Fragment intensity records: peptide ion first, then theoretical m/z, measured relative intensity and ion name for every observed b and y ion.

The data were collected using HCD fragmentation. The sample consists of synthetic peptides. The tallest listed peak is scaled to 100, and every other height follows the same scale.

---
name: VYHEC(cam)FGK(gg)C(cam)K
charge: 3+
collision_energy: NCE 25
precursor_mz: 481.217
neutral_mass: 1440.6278
MZ: [147.113, 263.139, 265.124, 275.144, 303.655, 307.143, 345.139, 377.189, 400.198, 418.673, 447.184, 457.205, 521.726, 529.241, 549.281, 568.253, 590.255, 606.303, 648.268, 671.787, 689.271, 753.371, 836.340, 893.361, 913.402, 1042.444]
intensity: [5.0, 11.0, 1.0, 8.0, 7.0, 33.0, 10.0, 7.0, 14.0, 3.0, 2.0, 4.0, 4.0, 8.0, 38.0, 8.0, 97.0, 69.0, 4.0, 100.0, 28.0, 13.0, 4.0, 3.0, 4.0, 8.0]
assignment: ["y1", "b2", "b4^2", "y3^2", "y4^2", "y2", "b5^2", "y5^2", "b3", "b6^2", "b7^2", "y6^2", "y7^2", "b4", "y3", "b8^2", "y8^2", "y4", "b9^2", "y9^2", "b5", "y5", "b6", "b7", "y6", "y7"]

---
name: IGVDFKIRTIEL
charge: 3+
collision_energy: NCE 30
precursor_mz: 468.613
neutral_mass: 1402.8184
MZ: [132.102, 171.113, 261.145, 270.181, 385.208, 436.782, 465.282, 510.316, 515.806, 567.830, 572.348, 617.364, 631.377, 636.869, 645.874, 660.372, 744.461, 872.556, 1019.625, 1030.604, 1134.652]
intensity: [16.0, 11.0, 3.0, 3.0, 8.0, 7.0, 3.0, 24.0, 10.0, 18.0, 2.0, 10.0, 13.0, 13.0, 100.0, 5.0, 28.0, 14.0, 5.0, 6.0, 8.0]
assignment: ["y1", "b2", "y2", "b3", "b4", "y7^2", "b8^2", "y8^2", "b9^2", "y9^2", "b10^2", "y10^2", "y5", "b11^2", "y11^2", "b6", "y6", "y7", "y8", "b9", "y9"]

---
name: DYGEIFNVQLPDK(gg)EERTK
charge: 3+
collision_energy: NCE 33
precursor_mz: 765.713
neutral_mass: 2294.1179
MZ: [279.098, 336.119, 404.262, 452.746, 465.162, 510.259, 533.304, 558.786, 578.246, 615.328, 662.347, 679.357, 728.891, 785.913, 859.447, 904.485, 915.989, 980.510, 1009.021, 1019.512, 1116.564, 1229.648, 1357.707, 1456.775, 1570.818]
intensity: [32.0, 24.0, 5.0, 2.0, 17.0, 2.0, 7.0, 18.0, 3.0, 7.0, 4.0, 5.0, 10.0, 10.0, 24.0, 17.0, 8.0, 4.0, 15.0, 5.0, 100.0, 28.0, 20.0, 5.0, 4.0]
assignment: ["b2", "b3", "y3", "y6^2", "b4", "y7^2", "y4", "y8^2", "b5", "y9^2", "y5", "y10^2", "y11^2", "y12^2", "y13^2", "y6", "y14^2", "y15^2", "y16^2", "y7", "y8", "y9", "y10", "y11", "y12"]

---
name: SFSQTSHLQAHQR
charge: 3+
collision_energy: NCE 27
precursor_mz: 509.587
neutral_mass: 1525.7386
MZ: [235.108, 303.178, 322.140, 440.236, 445.241, 488.757, 511.274, 539.281, 603.310, 639.332, 646.826, 720.361, 752.416]
intensity: [11.0, 1.0, 1.0, 2.0, 2.0, 5.0, 3.0, 13.0, 7.0, 4.0, 100.0, 3.0, 2.0]
assignment: ["b2", "y2", "b3", "y3", "y7^2", "y8^2", "y4", "y9^2", "y10^2", "y5", "y11^2", "y12^2", "y6"]

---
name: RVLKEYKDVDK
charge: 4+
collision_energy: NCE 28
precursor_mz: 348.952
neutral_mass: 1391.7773
MZ: [147.113, 238.621, 249.182, 256.177, 262.140, 302.669, 313.703, 342.182, 344.866, 361.208, 369.261, 384.200, 395.235, 416.231, 448.722, 459.282, 476.235, 497.356, 512.769, 516.795, 566.330, 604.330, 626.398, 767.393, 789.462, 896.436]
intensity: [45.0, 2.0, 2.0, 100.0, 75.0, 4.0, 24.0, 3.0, 24.0, 36.0, 88.0, 17.0, 17.0, 7.0, 8.0, 12.0, 63.0, 32.0, 13.0, 13.0, 5.0, 24.0, 24.0, 13.0, 8.0, 10.0]
assignment: ["y1", "y4^2", "b4^2", "b2", "y2", "y5^2", "b5^2", "y8^3", "b8^3", "y3", "b3", "y6^2", "b6^2", "b10^3", "y7^2", "b7^2", "y4", "b4", "y8^2", "b8^2", "b9^2", "y5", "b5", "y6", "b6", "y7"]

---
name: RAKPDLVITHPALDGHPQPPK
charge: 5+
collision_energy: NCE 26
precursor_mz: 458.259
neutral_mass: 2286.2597
MZ: [147.113, 171.113, 227.150, 228.146, 244.166, 283.668, 284.664, 341.218, 352.198, 356.240, 377.893, 380.709, 386.208, 390.740, 410.244, 431.895, 433.923, 438.222, 447.282, 465.577, 469.277, 471.617, 494.764, 497.806, 503.272, 509.960, 528.967, 530.283, 536.295, 566.330, 568.320, 573.990, 574.653, 578.809, 647.339, 649.690, 681.404, 682.041, 697.862, 706.922, 754.404, 760.410, 764.436, 780.473, 792.946, 803.939, 861.476, 875.437, 893.557, 988.521, 994.604, 1059.558, 1131.663]
intensity: [12.0, 3.0, 1.0, 1.0, 12.0, 74.0, 13.0, 64.0, 4.0, 9.0, 13.0, 24.0, 100.0, 12.0, 2.0, 3.0, 9.0, 3.0, 7.0, 3.0, 3.0, 2.0, 19.0, 11.0, 8.0, 21.0, 17.0, 21.0, 12.0, 86.0, 8.0, 3.0, 21.0, 44.0, 2.0, 13.0, 2.0, 1.0, 4.0, 2.0, 5.0, 3.0, 5.0, 3.0, 28.0, 2.0, 2.0, 3.0, 2.0, 2.0, 7.0, 1.0, 2.0]
assignment: ["y1", "y3^2", "b4^2", "b2", "y2", "y5^2", "b5^2", "y3", "y6^2", "b3", "b10^3", "y7^2", "y11^3", "b7^2", "b11^3", "y12^3", "b12^3", "y8^2", "b8^2", "y13^3", "y4", "b13^3", "y9^2", "b9^2", "y14^3", "b14^3", "b15^3", "y10^2", "y15^3", "y5", "b5", "y16^3", "b16^3", "y11^2", "y12^2", "b18^3", "b6", "b19^3", "y13^2", "b13^2", "y14^2", "y7", "b14^2", "b7", "b15^2", "y15^2", "b16^2", "y8", "b8", "y9", "b9", "y10", "b10"]

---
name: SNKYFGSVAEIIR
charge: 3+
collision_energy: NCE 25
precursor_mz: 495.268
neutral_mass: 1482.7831
MZ: [175.119, 202.082, 288.203, 301.187, 330.177, 350.721, 392.685, 401.287, 442.219, 493.241, 496.282, 530.330, 601.367, 640.309, 641.861, 697.330, 698.883, 700.435, 784.362, 787.467, 844.489, 883.431, 954.468]
intensity: [7.0, 3.0, 10.0, 12.0, 2.0, 3.0, 4.0, 32.0, 2.0, 3.0, 3.0, 57.0, 100.0, 3.0, 7.0, 5.0, 1.0, 9.0, 30.0, 3.0, 3.0, 12.0, 3.0]
assignment: ["y1", "b2", "y2", "y5^2", "b3", "y6^2", "b7^2", "y3", "b8^2", "b4", "y9^2", "y4", "y5", "b5", "y11^2", "b6", "y12^2", "y6", "b7", "y7", "y8", "b8", "b9"]

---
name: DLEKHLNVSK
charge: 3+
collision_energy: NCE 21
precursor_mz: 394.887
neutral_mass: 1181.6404
MZ: [147.113, 229.118, 234.145, 280.674, 312.161, 333.213, 349.203, 368.703, 413.251, 425.725, 447.256, 475.259, 477.772, 518.775, 534.314, 560.340, 623.315, 697.399]
intensity: [8.7, 21.7, 8.7, 13.0, 8.7, 8.7, 13.0, 4.3, 21.7, 8.7, 17.4, 8.7, 100.0, 8.7, 13.0, 13.0, 4.3, 13.0]
assignment: ["y1", "b2", "y2", "y5^2", "b5^2", "y3", "y6^2", "b6^2", "y7^2", "b7^2", "y4", "b8^2", "y8^2", "b9^2", "y9^2", "y5", "b5", "y6"]

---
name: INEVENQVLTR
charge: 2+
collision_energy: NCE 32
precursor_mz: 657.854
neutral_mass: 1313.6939
MZ: [175.119, 228.134, 276.167, 357.177, 389.251, 456.245, 488.319, 616.378, 730.421, 859.463, 958.532, 1087.574, 1201.617]
intensity: [22.6, 37.6, 15.1, 39.8, 19.4, 4.3, 17.2, 12.9, 38.7, 100.0, 54.8, 49.5, 11.8]
assignment: ["y1", "b2", "y2", "b3", "y3", "b4", "y4", "y5", "y6", "y7", "y8", "y9", "y10"]

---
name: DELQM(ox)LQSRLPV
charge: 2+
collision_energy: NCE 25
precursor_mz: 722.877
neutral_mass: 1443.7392
MZ: [215.139, 245.077, 328.223, 358.161, 480.271, 484.324, 486.219, 544.300, 559.269, 571.356, 600.842, 615.811, 633.255, 664.337, 699.415, 746.339, 812.499, 874.398, 959.534, 961.430, 1087.593, 1117.531, 1230.615]
intensity: [100.0, 14.0, 10.0, 8.0, 1.0, 7.0, 6.0, 10.0, 52.0, 18.0, 9.0, 11.0, 8.0, 5.0, 14.0, 6.0, 10.0, 4.0, 14.0, 2.0, 6.0, 9.0, 46.0]
assignment: ["y2", "b2", "y3", "b3", "y8^2", "y4", "b4", "y9^2", "b9^2", "y5", "y10^2", "b10^2", "b5", "b11^2", "y6", "b6", "y7", "b7", "y8", "b8", "y9", "b9", "b10"]

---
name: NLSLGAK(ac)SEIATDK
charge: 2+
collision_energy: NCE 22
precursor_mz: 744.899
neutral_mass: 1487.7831
MZ: [147.113, 228.134, 262.140, 315.166, 363.187, 428.250, 434.225, 485.272, 531.277, 547.309, 556.309, 587.819, 631.335, 676.351, 687.877, 726.414, 763.383, 813.446, 933.489, 942.489, 1004.526, 1055.573, 1061.547, 1126.610, 1174.631, 1227.658, 1261.663, 1342.685]
intensity: [2.0, 52.0, 8.0, 16.0, 13.0, 6.0, 20.0, 6.0, 7.0, 7.0, 7.0, 15.0, 60.0, 7.0, 9.0, 12.0, 33.0, 3.0, 24.0, 3.0, 20.0, 9.0, 100.0, 5.0, 36.0, 4.0, 61.0, 2.0]
assignment: ["y1", "b2", "y2", "b3", "y3", "b4", "y4", "b5", "y10^2", "y5", "b6", "y11^2", "y12^2", "y6", "y13^2", "b7", "y7", "b8", "y8", "b9", "y9", "b10", "y10", "b11", "y11", "b12", "y12", "b13"]

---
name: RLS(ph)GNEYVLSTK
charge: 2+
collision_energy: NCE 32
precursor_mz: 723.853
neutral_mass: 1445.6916
MZ: [147.113, 248.160, 270.192, 335.193, 369.153, 437.191, 448.277, 450.684, 500.218, 547.345, 608.255, 710.408, 737.298, 839.451, 900.361, 999.430, 1010.515, 1112.514, 1177.514, 1199.546, 1300.593]
intensity: [52.0, 68.0, 21.0, 100.0, 5.0, 4.0, 59.0, 7.0, 5.0, 15.0, 6.0, 9.0, 45.0, 3.0, 53.0, 59.0, 19.0, 20.0, 3.0, 2.0, 2.0]
assignment: ["y1", "y2", "b2", "y3", "b6^2", "b3", "y4", "b7^2", "b8^2", "y5", "b5", "y6", "b6", "y7", "b7", "b8", "y9", "b9", "y10", "b10", "b11"]

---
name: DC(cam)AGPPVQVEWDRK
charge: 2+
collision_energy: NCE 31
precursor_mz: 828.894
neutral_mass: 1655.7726
MZ: [147.113, 276.065, 303.214, 347.102, 404.123, 418.241, 501.176, 578.809, 604.320, 627.336, 655.846, 691.365, 697.297, 733.363, 771.380, 825.356, 832.431, 924.424, 960.490, 1053.467, 1059.558, 1156.611, 1253.664, 1310.685, 1381.722, 1510.674]
intensity: [4.2, 20.0, 16.8, 10.5, 10.5, 6.3, 2.1, 6.3, 13.7, 100.0, 32.6, 16.8, 6.3, 18.9, 15.8, 3.2, 14.7, 3.2, 20.0, 1.1, 7.4, 33.7, 34.7, 24.2, 11.6, 1.1]
assignment: ["y1", "b2", "y2", "b3", "b4", "y3", "b5", "y9^2", "y4", "y10^2", "y11^2", "y12^2", "b7", "y5", "y13^2", "b8", "y6", "b9", "y7", "b10", "y8", "y9", "y10", "y11", "y12", "b13"]